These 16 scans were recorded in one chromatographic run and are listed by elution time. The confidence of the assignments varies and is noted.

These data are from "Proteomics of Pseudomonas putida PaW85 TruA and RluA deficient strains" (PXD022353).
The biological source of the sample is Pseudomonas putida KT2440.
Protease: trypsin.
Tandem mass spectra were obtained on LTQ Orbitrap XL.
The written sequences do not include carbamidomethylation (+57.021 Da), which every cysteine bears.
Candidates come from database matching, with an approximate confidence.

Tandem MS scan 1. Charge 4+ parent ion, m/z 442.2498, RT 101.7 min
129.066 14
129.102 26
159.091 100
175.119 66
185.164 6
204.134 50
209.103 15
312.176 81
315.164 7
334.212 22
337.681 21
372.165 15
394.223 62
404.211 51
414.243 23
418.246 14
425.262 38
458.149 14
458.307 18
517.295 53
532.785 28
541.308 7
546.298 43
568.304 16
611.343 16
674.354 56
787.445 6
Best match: IGKHCIIGANALIAEGK selected as M+1
Confidence: 90%
Peak assignments: 517.295 -> y5, 404.211 -> y4, 204.134 -> y2, 532.785 -> b10^2+, 129.102 -> y1-H2O, 568.304 -> b11^2+, 315.164 -> y3-H2O

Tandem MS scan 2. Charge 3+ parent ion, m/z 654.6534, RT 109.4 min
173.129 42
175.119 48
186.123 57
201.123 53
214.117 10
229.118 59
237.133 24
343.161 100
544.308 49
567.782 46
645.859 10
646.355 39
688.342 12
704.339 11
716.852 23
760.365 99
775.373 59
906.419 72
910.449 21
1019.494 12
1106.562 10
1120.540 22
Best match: LDNVSGPASTLMACPDGKK selected as M+1
Confidence: 99%
Peak assignments: 343.161 -> b3, 760.365 -> y15^2+, 906.419 -> y8, 775.373 -> y7, 229.118 -> b2, 186.123 -> int(GK), 201.123 -> a2, 544.308 -> y5, 716.852 -> y14^2+, 1120.540 -> y10, 1019.494 -> y9, 688.342 -> y13^2+, 704.339 -> y6, 214.117 -> int(NV)

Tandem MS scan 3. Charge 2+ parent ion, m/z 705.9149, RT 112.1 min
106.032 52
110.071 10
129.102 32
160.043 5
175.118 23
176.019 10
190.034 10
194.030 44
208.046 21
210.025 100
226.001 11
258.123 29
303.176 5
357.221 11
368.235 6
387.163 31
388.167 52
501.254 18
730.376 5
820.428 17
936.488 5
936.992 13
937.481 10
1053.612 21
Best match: LSRPLIGQLEAGR selected as M+1
Confidence: 85%
Close rivals: other (prob. 15%)
Peak assignments: 175.118 -> y1, 1053.612 -> y10, 357.221 -> b3, 303.176 -> y3, 730.376 -> y7

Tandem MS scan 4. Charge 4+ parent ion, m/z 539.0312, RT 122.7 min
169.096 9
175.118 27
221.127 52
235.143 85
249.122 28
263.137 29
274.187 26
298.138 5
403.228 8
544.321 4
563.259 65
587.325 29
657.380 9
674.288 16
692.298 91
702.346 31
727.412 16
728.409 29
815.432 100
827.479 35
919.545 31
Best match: VKGVIHWVPAEGSVECEVR selected as M+2
Confidence: 50%
Close rivals: VKGVIHWVPADASVECEVR selected as M+2 (prob. 40%)
Different peptides fit this precursor.
Peak assignments under the best match: 692.298 -> y5, 563.259 -> y4, 919.545 -> b8, 175.118 -> y1, 274.187 -> y2, 674.288 -> y5-H2O, 403.228 -> y3, 298.138 -> int(PAE), 544.321 -> b10^2+

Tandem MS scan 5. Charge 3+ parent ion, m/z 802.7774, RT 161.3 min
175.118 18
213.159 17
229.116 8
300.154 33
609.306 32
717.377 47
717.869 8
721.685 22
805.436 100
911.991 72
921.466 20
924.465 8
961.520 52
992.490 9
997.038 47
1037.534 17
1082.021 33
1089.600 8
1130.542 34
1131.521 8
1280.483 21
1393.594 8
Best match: VEALAVNVGQAGEPVTLSIRPER selected as M+1
Confidence: 90%
Peak assignments: 805.436 -> y15^2+, 911.991 -> y17^2+, 961.520 -> y18^2+, 997.038 -> y19^2+, 300.154 -> b3, 175.118 -> y1, 229.116 -> b2

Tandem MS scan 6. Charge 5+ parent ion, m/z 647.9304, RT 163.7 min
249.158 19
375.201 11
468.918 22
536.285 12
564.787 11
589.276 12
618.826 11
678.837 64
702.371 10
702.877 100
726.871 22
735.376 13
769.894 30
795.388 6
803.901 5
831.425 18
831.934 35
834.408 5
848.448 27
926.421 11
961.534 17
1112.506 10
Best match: GELHVISAHPSPMLSASDPAFQLSDTIEKR selected as M+2
Confidence: 90%
Peak assignments: 702.877 -> y12^2+, 678.837 -> b13^2+, 769.894 -> b15-H2O^2+, 848.448 -> y7, 468.918 -> y12^3+, 831.425 -> y7-NH3, 961.534 -> y8, 735.376 -> b14^2+, 536.285 -> b5, 618.826 -> y10^2+, 564.787 -> b11^2+, 795.388 -> y14-NH3^2+, 803.901 -> y14^2+

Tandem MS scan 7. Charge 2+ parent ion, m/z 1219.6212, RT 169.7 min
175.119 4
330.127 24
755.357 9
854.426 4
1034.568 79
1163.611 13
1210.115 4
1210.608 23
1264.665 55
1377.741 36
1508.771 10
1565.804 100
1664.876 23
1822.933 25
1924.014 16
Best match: EAEIATGTVGMITEPAQAEHILR selected as M+1
Confidence: 99%
Peak assignments: 1565.804 -> y14, 1034.568 -> y9, 1264.665 -> y11, 1377.741 -> y12, 1822.933 -> y17, 330.127 -> b3, 1210.608 -> precursor-NH3^2+, 1664.876 -> y15, 1924.014 -> y18, 1163.611 -> y10, 1508.771 -> y13, 755.357 -> b8-H2O, 854.426 -> b9-H2O, 1210.115 -> precursor-H2O^2+, 175.119 -> y1

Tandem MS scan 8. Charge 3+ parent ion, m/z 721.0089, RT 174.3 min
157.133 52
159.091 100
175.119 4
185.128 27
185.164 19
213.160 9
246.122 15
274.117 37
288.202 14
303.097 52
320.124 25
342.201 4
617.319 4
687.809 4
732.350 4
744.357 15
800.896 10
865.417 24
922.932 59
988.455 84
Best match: ALMDELLRENQDDEAEIR selected as M+1
Confidence: 99%
Peak assignments: 988.455 -> y16^2+, 922.932 -> y15^2+, 157.133 -> a2, 185.128 -> b2, 865.417 -> y14^2+, 744.357 -> y12^2+, 288.202 -> y2, 800.896 -> y13^2+, 617.319 -> y5, 732.350 -> y6, 687.809 -> y11^2+, 175.119 -> y1

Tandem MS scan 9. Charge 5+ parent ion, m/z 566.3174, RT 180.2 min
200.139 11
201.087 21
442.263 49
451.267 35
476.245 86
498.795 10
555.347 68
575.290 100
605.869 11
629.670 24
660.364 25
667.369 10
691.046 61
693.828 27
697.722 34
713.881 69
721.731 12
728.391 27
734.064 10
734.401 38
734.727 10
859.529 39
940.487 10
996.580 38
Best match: AKELLAEALSHDNPQVIHSSLQLALK selected as M+2
Confidence: 85%
Close rivals: other (prob. 15%)
Peak assignments: 555.347 -> b5, 691.046 -> y19^3+, 442.263 -> b4, 859.529 -> y8, 734.401 -> y20^3+ iso1, 996.580 -> y9, 629.670 -> y17^3+, 200.139 -> b2, 667.369 -> y18^3+, 498.795 -> y9^2+, 734.064 -> y20^3+

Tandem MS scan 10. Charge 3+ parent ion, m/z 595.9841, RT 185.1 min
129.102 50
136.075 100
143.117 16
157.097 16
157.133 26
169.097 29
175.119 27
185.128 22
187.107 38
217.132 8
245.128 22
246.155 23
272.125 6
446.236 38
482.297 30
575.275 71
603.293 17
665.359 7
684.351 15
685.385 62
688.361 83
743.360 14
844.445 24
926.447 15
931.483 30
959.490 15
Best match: LAEAGIEVASGVLEAEAR selected as M+1
Confidence: 99%
Peak assignments: 688.361 -> y6, 575.275 -> y5, 129.102 -> int(GV-CO), 446.236 -> y4, 931.483 -> y9, 175.119 -> y1, 157.133 -> a2, 844.445 -> y8, 246.155 -> y2, 185.128 -> b2, 157.097 -> int(GV), 684.351 -> b7, 272.125 -> int(AEA)

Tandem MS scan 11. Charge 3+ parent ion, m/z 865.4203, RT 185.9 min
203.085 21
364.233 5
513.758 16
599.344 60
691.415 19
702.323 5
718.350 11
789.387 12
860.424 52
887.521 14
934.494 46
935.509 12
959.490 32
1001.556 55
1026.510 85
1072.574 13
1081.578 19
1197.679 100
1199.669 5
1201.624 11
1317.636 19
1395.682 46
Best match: MAIEQQDFTLVYQPQVAFHDGR selected as M+1
Confidence: 60%
Close rivals: other (prob. 40%)
Peak assignments: 1026.510 -> y9, 203.085 -> b2, 1317.636 -> y11, 513.758 -> y9^2+

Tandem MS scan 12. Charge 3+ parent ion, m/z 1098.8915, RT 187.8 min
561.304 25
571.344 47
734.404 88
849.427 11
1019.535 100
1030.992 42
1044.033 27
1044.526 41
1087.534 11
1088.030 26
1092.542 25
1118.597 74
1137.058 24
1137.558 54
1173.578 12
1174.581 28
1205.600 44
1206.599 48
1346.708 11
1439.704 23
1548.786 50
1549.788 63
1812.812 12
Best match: VGDRFTFSTAHPLTEGTQDIVGIDYPDLVK selected as M+3
Confidence: 60%
Close rivals: other (prob. 40%)
Peak assignments: 1019.535 -> y9, 734.404 -> y6, 1118.597 -> y10, 1137.558 -> b21^2+ iso1, 571.344 -> y5, 1030.992 -> b19^2+, 1088.030 -> b20^2+ iso1, 1137.058 -> b21^2+, 849.427 -> y7, 1346.708 -> y12, 1087.534 -> b20^2+

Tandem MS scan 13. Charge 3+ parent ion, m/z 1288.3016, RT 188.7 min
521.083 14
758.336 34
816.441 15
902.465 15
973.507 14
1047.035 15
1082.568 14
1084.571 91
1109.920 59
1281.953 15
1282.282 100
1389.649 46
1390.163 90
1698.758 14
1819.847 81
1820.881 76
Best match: RNDTVGDKVVPISIHGDAAFAGQGVVMETFQMSQTR selected as M+1
Confidence: 55%
Close rivals: other (prob. 45%)
Peak assignments: 1282.282 -> precursor-NH3^3+, 1084.571 -> b10, 1389.649 -> y26^2+, 758.336 -> b7, 1281.953 -> precursor-H2O^3+, 816.441 -> b15^2+, 1047.035 -> b20^2+, 902.465 -> b17^2+, 1698.758 -> y15, 973.507 -> b19^2+, 1082.568 -> b21^2+

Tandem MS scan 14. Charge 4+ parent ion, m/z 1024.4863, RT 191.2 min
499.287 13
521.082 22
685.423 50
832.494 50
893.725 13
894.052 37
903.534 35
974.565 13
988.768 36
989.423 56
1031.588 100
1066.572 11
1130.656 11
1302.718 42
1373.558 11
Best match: HSDTDMSSAQELAKFEAEKDNASADIGDVGAAFGPIAVTK selected as M+1
Confidence: 45%
Close rivals: HSDTDMSSAQEIAKFEAEKDNASADIGDVGAAFGPIAVTK selected as M+1 (prob. 45%); other (prob. 10%)
The I/L forms fit the peaks equally well.
Peak assignments under the best match: 1031.588 -> y11, 989.423 -> b18^2+, 832.494 -> y8, 685.423 -> y7, 1302.718 -> y14, 894.052 -> b25^3+ iso1, 988.768 -> b28^3+, 903.534 -> y9, 974.565 -> y10, 893.725 -> b25^3+, 1130.656 -> y12, 1373.558 -> b13

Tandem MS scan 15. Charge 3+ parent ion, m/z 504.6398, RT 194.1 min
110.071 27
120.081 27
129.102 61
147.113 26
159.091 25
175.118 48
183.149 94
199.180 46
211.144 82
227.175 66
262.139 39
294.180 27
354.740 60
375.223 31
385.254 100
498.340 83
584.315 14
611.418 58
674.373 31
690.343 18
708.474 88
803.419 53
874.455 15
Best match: MKTTLDLPLLPLR selected as M+1
Confidence: 50%
Close rivals: MKSTIELPLLPLR selected as M+1 (prob. 50%)
Different peptides fit this precursor.
Peak assignments under the best match: 385.254 -> y3, 183.149 -> int(LP-CO), 708.474 -> y6, 498.340 -> y4, 211.144 -> int(LP), 227.175 -> int(LL), 354.740 -> y6^2+, 611.418 -> y5, 803.419 -> b7, 175.118 -> y1, 199.180 -> int(LL-CO), 690.343 -> b6

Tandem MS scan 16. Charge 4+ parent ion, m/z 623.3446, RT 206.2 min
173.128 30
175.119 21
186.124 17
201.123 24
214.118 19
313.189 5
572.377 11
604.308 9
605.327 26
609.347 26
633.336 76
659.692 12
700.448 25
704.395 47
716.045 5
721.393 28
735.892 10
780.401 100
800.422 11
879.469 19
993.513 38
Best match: RVVYDFVNVVNGEANLQQALIK selected as M+1
Confidence: 85%
Close rivals: RVVYDFVNVVN[Deamidated]GEANLQQALIK (prob. 5%)
The extra dalton could be deamidation or an isotope peak.
Peak assignments under the best match: 780.401 -> b6, 633.336 -> b5, 993.513 -> b8, 214.118 -> int(VN), 879.469 -> b7, 186.124 -> int(VN-CO), 572.377 -> y5, 313.189 -> int(VNV)